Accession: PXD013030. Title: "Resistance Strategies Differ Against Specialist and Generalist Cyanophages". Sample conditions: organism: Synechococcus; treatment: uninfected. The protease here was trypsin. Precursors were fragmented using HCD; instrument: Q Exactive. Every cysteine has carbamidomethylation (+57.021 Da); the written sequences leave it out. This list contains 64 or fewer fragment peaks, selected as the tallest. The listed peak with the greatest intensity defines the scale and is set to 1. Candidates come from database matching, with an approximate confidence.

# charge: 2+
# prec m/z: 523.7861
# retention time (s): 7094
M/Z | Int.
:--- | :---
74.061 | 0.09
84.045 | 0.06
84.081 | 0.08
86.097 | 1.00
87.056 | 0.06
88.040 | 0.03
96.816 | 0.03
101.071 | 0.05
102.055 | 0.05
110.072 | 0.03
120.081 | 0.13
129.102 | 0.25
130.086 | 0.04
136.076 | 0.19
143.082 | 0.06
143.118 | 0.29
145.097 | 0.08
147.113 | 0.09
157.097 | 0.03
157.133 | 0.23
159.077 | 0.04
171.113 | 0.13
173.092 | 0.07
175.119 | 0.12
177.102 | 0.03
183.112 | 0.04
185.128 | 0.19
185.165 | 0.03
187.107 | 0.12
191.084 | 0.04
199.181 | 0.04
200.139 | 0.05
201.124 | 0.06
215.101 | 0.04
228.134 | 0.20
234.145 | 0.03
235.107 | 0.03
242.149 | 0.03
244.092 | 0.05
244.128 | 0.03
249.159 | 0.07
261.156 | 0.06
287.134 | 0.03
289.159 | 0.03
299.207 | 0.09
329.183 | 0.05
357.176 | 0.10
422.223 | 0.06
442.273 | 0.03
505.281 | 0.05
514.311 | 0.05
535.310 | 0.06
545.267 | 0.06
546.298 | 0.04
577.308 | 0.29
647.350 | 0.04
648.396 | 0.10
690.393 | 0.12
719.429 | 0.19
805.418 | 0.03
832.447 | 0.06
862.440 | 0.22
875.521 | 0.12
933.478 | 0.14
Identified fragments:
175.119,y1
577.308,y5
289.159,y5²⁺
690.393,y6
805.418,y7
862.440,y8
933.478,y9
185.128,b2
242.149,b3
357.176,b4
157.133,a2
329.183,a4
159.077,int(AS)
235.107,int(SF)
244.092,int(AGD)
86.097,L/I immonium
88.040,D immonium
120.081,F immonium
Proposed peptides:
1) IAGDLPASFR (0.99)
Monoisotopic mass: 1045.5556 Da
Mass error: +1.9 ppm
Matched intensity: 45%
Backbone bonds with an ion: 6 of 9
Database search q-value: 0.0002
Precursor neutral mass: 1045.558 Da
Stretches of unproven order: P6-F9